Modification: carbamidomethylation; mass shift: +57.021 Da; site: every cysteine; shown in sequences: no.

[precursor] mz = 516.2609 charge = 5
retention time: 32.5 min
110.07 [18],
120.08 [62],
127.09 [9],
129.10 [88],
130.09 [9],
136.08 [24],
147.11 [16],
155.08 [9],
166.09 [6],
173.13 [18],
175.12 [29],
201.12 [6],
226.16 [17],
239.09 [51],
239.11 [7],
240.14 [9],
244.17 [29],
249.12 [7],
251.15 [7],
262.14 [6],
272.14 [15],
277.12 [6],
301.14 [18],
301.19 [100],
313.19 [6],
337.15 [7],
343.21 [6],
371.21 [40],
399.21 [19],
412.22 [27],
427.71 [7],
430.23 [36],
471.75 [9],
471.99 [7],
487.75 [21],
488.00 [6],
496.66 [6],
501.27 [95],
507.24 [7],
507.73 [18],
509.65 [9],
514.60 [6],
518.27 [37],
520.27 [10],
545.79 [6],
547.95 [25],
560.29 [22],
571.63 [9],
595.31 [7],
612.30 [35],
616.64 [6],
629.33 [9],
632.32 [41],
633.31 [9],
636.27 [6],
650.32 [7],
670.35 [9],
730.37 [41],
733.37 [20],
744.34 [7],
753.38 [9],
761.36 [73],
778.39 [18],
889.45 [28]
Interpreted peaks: 147.11 y1 +K; 244.17 y2 +P; 301.19 y3 +G; 430.23 y4 +E; 501.27 y5 +A; 629.33 y6 +Q; 730.37 y7 +T; 272.14 b2 +RD; 371.21 b3 +V; 518.27 b4 +F; 632.32 b5 +N; 761.36 b6 +E; 889.45 b7 +K; 520.27 b13+++; 616.64 b16+++ +M[+15.9949]AA; 650.32 b17+++ +T; 129.10 y1-H2O; 130.09 y1-NH3; 226.16 y2-H2O; 412.22 y4-H2O; 612.30 y6-NH3; 744.34 b6-NH3; 343.21 a3; 733.37 a6; 127.09 internal-GP-CO; 155.08 internal-GP; 313.19 internal-KPS; 670.35 internal-PSKEEV; 120.08 immonium F
First choice: RDVFNEKPSKEEVM[+15.9949]AATQAEGPK
Assignment confidence: very high, 99%
Molecular formula: C109H177N31O39S
Theoretical neutral mass: 2576.2541 Da
Precursor mass error: +5.4 ppm
Share of listed intensity explained: 66%
Backbone bonds with an ion: 14 of 22
Protein match: Peptidylprolyl isomerase domain and WD repeat-containing protein 1 (PPWD1, Q96BP3)
Protein's organism: Homo sapiens

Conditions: The biological source of the sample is Homo sapiens. Ions fragmented via HCD.